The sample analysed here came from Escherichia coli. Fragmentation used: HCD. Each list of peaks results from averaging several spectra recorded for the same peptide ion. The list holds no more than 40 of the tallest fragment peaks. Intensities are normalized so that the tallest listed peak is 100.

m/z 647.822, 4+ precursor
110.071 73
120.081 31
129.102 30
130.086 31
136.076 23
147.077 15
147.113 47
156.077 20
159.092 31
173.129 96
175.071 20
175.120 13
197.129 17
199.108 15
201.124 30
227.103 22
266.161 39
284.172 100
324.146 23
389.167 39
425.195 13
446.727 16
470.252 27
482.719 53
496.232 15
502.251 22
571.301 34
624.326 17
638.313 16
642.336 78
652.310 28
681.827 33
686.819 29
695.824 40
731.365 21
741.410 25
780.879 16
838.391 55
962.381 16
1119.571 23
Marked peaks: 147.113 is y1, 284.172 is y2, 470.252 is y3, 571.301 is y4, 642.336 is y5, 741.410 is y6, 175.071 is b2, 389.167 is b4, 502.251 is b5, 129.102 is y1-18, 130.086 is y1-17, 266.161 is y2-18, 624.326 is y5-18, 147.077 is a2, 173.129 is internal TV-28, 197.129 is internal VP, 199.108 is internal PE-28, 201.124 is internal TV, 227.103 is internal PE, 324.146 is internal WH, 425.195 is internal TWH, 496.232 is internal ATWH, 110.071 is imm. H, 159.092 is imm. W
Ranked matches:
1) SSVDILVPDLPESVADATVATWHK plus a potassium ion in place of a proton (+37.956 Da), site not determined, 0.90
From protein: Dihydrolipoyllysine-residue succinyltransferase component of 2-oxoglutarate dehydrogenase complex (sucB, P0AFG6) | Organism: Escherichia coli